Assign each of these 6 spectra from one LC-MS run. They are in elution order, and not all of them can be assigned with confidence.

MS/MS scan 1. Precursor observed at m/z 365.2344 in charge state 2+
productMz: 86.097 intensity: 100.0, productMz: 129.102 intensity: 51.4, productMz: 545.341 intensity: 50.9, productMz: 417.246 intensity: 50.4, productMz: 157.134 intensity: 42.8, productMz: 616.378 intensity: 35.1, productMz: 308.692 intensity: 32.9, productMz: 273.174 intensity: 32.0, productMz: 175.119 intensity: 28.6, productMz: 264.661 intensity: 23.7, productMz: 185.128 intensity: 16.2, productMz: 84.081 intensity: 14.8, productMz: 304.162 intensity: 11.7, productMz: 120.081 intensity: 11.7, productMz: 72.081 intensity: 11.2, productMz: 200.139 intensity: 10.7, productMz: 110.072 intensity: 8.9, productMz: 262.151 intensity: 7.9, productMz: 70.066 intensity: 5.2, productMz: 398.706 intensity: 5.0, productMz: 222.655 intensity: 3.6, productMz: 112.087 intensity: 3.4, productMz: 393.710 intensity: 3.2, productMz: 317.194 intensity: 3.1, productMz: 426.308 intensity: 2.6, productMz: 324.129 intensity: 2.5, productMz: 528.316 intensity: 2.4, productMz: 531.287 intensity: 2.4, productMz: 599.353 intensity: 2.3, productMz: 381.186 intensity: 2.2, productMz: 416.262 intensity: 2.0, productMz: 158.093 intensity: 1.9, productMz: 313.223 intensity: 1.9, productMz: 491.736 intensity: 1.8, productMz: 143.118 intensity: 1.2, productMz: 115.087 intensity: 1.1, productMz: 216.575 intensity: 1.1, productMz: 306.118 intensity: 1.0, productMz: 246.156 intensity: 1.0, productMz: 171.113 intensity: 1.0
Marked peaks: 175.119 = y1, 545.341 = y5, 273.174 = y5++, 616.378 = y6, 308.692 = y6++, 185.128 = b2, 158.093 = y1-NH3, 528.316 = y5-NH3, 264.661 = y5-NH3++, 599.353 = y6-NH3, 157.134 = a2, 72.081 = immonium V, 86.097 = immonium L/I, 112.087 = immonium R-NH3
Best candidate: LALASVR
Certainty: very low, 25%
Could also be: LALAVSR (very low, 15%); none of these (low, 60%)
The evidence is split between these peptides.

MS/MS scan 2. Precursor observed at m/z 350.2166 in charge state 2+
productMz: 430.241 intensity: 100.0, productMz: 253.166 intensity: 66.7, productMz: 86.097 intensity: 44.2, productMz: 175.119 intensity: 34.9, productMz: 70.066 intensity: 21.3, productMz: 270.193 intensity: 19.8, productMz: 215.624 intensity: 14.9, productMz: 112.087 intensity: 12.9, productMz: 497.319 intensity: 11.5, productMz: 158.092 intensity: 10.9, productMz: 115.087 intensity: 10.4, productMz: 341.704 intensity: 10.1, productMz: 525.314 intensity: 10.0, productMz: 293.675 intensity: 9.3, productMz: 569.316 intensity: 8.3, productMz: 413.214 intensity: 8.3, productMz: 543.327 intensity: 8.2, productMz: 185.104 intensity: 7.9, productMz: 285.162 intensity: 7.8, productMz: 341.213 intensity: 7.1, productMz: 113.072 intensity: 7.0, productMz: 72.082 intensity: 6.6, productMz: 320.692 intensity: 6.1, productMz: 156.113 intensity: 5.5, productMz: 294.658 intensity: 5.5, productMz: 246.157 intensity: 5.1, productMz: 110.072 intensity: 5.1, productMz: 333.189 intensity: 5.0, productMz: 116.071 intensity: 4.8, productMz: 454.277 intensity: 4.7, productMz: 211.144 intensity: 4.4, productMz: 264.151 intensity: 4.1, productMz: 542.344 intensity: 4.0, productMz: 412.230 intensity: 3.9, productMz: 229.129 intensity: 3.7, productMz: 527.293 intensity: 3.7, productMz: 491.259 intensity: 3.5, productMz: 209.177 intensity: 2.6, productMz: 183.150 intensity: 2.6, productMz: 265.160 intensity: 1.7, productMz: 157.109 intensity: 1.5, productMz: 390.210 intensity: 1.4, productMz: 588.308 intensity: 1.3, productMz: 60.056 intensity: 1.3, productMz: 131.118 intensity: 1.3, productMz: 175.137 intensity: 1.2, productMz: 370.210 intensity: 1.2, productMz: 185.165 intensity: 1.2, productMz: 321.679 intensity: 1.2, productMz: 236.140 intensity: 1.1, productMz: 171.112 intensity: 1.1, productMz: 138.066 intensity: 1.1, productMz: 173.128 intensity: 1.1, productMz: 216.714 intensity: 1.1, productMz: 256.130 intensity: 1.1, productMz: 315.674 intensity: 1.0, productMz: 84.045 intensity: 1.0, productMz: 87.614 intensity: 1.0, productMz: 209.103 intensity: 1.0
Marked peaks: none
Best candidate: no confident match

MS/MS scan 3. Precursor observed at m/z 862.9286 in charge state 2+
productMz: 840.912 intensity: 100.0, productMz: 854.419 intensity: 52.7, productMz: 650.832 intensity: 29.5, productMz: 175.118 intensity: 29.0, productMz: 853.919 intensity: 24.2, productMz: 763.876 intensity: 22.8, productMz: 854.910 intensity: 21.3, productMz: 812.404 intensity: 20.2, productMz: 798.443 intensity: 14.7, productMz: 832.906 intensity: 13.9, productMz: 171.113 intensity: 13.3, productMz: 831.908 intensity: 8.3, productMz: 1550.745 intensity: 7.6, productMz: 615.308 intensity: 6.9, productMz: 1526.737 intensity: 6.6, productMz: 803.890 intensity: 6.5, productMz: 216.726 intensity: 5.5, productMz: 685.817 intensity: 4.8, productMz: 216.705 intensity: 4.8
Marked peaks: none
Best candidate: unassigned

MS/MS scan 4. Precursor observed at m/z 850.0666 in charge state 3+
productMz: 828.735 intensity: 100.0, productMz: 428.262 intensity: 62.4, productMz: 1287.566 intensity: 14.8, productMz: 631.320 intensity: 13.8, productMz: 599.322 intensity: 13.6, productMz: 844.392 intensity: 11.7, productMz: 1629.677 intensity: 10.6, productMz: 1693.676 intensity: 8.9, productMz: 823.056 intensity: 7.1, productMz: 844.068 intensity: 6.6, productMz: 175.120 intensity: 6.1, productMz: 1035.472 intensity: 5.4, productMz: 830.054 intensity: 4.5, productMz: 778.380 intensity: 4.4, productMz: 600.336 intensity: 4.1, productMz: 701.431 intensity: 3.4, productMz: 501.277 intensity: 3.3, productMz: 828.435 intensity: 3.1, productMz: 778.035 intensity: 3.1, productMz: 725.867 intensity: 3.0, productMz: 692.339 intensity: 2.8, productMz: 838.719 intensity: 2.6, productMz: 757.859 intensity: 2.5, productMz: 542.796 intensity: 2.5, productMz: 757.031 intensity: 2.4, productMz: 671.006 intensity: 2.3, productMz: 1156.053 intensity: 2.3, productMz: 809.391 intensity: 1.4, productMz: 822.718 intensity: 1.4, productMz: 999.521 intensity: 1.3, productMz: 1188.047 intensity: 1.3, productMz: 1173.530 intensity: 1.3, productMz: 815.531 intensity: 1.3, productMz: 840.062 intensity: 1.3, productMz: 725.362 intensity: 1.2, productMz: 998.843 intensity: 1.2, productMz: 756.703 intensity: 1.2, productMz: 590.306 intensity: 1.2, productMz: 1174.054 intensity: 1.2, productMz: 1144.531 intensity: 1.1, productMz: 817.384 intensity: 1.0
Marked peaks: none
Best candidate: unknown

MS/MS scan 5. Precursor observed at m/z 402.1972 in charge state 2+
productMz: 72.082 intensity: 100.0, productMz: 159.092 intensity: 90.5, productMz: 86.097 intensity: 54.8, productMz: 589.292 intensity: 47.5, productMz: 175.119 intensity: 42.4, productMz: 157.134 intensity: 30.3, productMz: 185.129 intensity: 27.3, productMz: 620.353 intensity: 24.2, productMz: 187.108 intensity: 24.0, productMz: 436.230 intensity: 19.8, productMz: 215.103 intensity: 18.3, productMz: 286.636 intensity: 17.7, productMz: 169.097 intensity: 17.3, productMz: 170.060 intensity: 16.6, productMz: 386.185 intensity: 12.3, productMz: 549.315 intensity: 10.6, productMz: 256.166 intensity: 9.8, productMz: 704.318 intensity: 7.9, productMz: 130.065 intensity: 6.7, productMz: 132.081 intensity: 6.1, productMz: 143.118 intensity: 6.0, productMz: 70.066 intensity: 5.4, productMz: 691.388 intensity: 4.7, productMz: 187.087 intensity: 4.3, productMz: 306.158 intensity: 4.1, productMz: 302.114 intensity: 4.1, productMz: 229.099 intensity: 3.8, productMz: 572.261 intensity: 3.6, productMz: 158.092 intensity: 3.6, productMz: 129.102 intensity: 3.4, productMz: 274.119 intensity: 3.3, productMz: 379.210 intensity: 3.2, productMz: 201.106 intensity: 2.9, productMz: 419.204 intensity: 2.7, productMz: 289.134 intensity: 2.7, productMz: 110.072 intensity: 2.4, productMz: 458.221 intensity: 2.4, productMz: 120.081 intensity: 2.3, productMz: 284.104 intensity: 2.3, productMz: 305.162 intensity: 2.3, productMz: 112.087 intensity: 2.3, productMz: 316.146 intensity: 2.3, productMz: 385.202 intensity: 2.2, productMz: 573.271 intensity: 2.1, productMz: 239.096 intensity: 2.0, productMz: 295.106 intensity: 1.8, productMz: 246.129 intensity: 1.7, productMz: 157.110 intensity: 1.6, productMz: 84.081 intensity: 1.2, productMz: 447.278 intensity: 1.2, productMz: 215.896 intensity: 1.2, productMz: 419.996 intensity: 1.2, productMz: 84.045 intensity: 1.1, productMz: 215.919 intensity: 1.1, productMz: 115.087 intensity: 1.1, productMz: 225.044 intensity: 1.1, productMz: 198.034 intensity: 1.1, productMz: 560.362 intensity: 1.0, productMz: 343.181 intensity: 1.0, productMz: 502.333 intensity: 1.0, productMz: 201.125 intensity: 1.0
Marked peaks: none
Best candidate: no reliable match

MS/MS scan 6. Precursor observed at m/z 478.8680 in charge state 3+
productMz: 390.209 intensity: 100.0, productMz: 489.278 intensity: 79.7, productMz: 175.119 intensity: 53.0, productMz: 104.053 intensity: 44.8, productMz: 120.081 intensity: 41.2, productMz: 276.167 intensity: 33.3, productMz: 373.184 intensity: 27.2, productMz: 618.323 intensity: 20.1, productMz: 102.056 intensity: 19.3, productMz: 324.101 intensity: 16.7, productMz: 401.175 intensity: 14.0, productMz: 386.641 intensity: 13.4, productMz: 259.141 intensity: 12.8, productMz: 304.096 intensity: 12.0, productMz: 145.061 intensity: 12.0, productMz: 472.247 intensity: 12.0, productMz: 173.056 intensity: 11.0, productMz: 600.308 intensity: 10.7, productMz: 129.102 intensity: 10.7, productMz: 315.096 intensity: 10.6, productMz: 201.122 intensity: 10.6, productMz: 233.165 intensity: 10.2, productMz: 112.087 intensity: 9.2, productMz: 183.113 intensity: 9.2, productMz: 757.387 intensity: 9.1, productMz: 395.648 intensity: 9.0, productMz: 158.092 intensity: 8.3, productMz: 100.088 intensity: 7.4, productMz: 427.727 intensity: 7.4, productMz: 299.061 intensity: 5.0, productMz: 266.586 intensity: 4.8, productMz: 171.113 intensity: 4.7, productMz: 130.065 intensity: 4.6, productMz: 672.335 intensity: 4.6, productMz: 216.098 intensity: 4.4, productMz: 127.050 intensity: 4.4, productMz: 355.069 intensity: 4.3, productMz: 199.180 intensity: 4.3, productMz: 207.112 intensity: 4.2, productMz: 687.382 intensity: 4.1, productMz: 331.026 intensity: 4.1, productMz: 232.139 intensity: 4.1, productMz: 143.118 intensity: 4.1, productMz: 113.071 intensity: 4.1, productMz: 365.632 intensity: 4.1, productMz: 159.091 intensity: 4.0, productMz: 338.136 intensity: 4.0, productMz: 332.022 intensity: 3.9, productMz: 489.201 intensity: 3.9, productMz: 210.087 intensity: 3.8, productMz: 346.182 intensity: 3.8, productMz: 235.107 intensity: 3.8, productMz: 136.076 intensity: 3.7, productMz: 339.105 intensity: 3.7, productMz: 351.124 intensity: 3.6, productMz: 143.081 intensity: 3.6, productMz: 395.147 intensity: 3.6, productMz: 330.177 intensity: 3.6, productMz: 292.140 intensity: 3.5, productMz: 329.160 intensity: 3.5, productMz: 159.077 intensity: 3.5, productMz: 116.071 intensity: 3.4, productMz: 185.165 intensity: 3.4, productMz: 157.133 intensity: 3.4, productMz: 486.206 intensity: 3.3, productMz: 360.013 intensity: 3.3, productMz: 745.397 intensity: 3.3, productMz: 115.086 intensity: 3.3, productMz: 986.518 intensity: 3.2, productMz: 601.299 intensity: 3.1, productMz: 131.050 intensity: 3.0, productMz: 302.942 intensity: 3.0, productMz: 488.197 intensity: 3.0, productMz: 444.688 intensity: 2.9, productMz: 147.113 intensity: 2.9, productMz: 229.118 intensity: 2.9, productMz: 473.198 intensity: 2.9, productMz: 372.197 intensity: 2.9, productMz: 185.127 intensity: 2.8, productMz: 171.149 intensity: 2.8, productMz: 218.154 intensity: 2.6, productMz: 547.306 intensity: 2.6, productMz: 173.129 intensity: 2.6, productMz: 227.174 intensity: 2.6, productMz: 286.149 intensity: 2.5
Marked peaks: none
Best candidate: unassigned

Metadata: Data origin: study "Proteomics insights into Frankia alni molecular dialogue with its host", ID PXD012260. The biological material was derived from Frankia alni ACN14a. The digestion used trypsin. The instrument used was Q Exactive.